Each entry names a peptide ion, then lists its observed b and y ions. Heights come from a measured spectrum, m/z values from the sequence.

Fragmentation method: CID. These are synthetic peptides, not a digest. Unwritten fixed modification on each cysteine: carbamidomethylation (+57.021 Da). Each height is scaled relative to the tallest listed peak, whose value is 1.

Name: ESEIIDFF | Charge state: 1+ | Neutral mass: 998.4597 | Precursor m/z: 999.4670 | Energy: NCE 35
313.155 ... 0.02 y2
346.124 ... 0.03 b3
459.209 ... 0.07 b4
541.266 ... 0.08 y4
572.293 ... 0.14 b5
654.350 ... 0.06 y5
687.320 ... 0.20 b6
783.392 ... 0.02 y6
834.388 ... 1.00 b7

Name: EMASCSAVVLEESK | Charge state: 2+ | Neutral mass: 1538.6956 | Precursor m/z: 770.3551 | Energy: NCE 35
234.145 ... 0.05 y2
261.090 ... 0.04 b2
332.127 ... 0.04 b3
363.187 ... 0.12 y3
402.229 ... 0.01 y7^2+
419.159 ... 0.02 b4
492.230 ... 0.49 y4
561.279 ... 0.14 y10^2+
579.190 ... 0.05 b5
604.795 ... 0.09 y11^2+
605.314 ... 1.00 y5
640.314 ... 0.13 y12^2+
666.222 ... 0.04 b6
704.383 ... 1.00 y6
705.834 ... 0.30 y13^2+
737.259 ... 0.08 b7
803.451 ... 0.52 y7
836.328 ... 0.15 b8
874.488 ... 0.28 y8
935.396 ... 0.16 b9
961.520 ... 0.55 y9
1048.480 ... 0.13 b10
1121.551 ... 0.32 y10
1177.523 ... 0.07 b11
1208.583 ... 0.30 y11
1279.620 ... 0.28 y12
1306.565 ... 0.06 b12
1393.597 ... 0.02 b13

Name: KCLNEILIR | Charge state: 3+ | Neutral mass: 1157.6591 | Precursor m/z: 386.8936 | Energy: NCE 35
175.119 ... 0.15 y1
201.147 ... 0.09 y3^2+
257.689 ... 0.10 y4^2+
258.634 ... 0.02 b4^2+
288.203 ... 0.16 y2
289.133 ... 0.03 b2
322.211 ... 0.02 y5^2+
323.155 ... 0.14 b5^2+
379.697 ... 0.26 b6^2+
401.287 ... 1.00 y3
402.217 ... 0.22 b3
436.239 ... 0.17 b7^2+
492.781 ... 0.07 b8^2+
514.371 ... 0.10 y4
515.789 ... 0.04 y8^2+
516.260 ... 0.03 b4
643.414 ... 0.01 y5
645.302 ... 0.38 b5
758.387 ... 0.04 b6

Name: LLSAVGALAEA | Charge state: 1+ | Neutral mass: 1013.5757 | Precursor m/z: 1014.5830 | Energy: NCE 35
385.245 ... 0.01 b4
474.256 ... 0.02 y5
484.313 ... 0.02 b5
531.277 ... 0.08 y6
541.334 ... 0.02 b6
612.372 ... 0.19 b7
630.346 ... 0.06 y7
701.383 ... 0.04 y8
725.456 ... 0.38 b8
788.415 ... 0.05 y9
796.493 ... 0.57 b9
901.499 ... 0.02 y10
925.535 ... 1.00 b10

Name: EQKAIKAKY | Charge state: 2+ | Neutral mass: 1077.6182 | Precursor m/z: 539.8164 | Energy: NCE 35
182.081 ... 0.04 y1
258.108 ... 0.08 b2
310.176 ... 0.13 y2
381.213 ... 0.17 y3
386.203 ... 0.02 b3
411.266 ... 0.21 y7^2+
449.279 ... 1.00 b8^2+
457.241 ... 0.13 b4
475.295 ... 0.56 y8^2+
509.308 ... 0.38 y4
570.325 ... 0.06 b5
622.392 ... 0.19 y5
693.429 ... 0.37 y6
698.420 ... 0.06 b6
769.457 ... 0.08 b7
821.524 ... 0.21 y7

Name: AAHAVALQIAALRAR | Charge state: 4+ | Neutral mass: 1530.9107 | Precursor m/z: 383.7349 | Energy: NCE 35
143.081 ... 0.02 b2
175.119 ... 0.02 y1
225.627 ... 0.01 b5^2+
246.156 ... 0.02 y2
257.505 ... 0.07 y7^3+
258.174 ... 0.02 y4^2+
261.145 ... 0.03 b6^2+
293.693 ... 0.23 y5^2+
300.191 ... 0.17 y8^3+
317.687 ... 0.28 b7^2+
329.211 ... 0.56 y6^2+
337.886 ... 0.19 y9^3+
351.178 ... 0.01 b4
361.565 ... 0.05 y10^3+
402.257 ... 0.01 y3
429.595 ... 0.02 b13^3+
438.259 ... 0.09 b9^2+
450.246 ... 1.00 b5
463.953 ... 0.02 y13^3+
473.777 ... 0.19 b10^2+
487.632 ... 0.02 y14^3+
506.325 ... 0.08 y9^2+
521.283 ... 0.23 b6
541.843 ... 0.02 y10^2+
586.378 ... 0.02 y5
634.367 ... 0.12 b7
657.415 ... 0.02 y6
762.426 ... 0.05 b8

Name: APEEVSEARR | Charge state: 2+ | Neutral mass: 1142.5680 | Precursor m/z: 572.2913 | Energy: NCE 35
169.097 ... 0.04 b2
175.119 ... 0.24 y1
298.140 ... 0.08 b3
309.670 ... 0.02 y5^2+
331.220 ... 0.03 y2
359.204 ... 0.25 y6^2+
402.257 ... 0.44 y3
423.725 ... 1.00 y7^2+
427.182 ... 0.29 b4
485.235 ... 0.06 b9^2+
488.246 ... 0.59 y8^2+
526.251 ... 0.17 b5
531.300 ... 0.09 y4
536.773 ... 0.76 y9^2+
613.283 ... 0.05 b6
618.332 ... 0.19 y5
717.400 ... 0.21 y6
742.325 ... 0.12 b7
813.362 ... 0.03 b8
846.443 ... 0.09 y7
969.464 ... 0.41 b9
975.485 ... 0.03 y8

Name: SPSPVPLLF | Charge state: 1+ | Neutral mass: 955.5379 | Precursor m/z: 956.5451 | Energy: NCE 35
279.170 ... 0.03 y2
369.177 ... 0.01 b4
468.245 ... 0.31 b5
489.307 ... 0.85 y4
565.298 ... 0.01 b6
588.376 ... 0.02 y5
678.382 ... 0.26 b7
685.428 ... 0.44 y6
772.460 ... 0.21 y7
791.466 ... 1.00 b8
869.513 ... 0.02 y8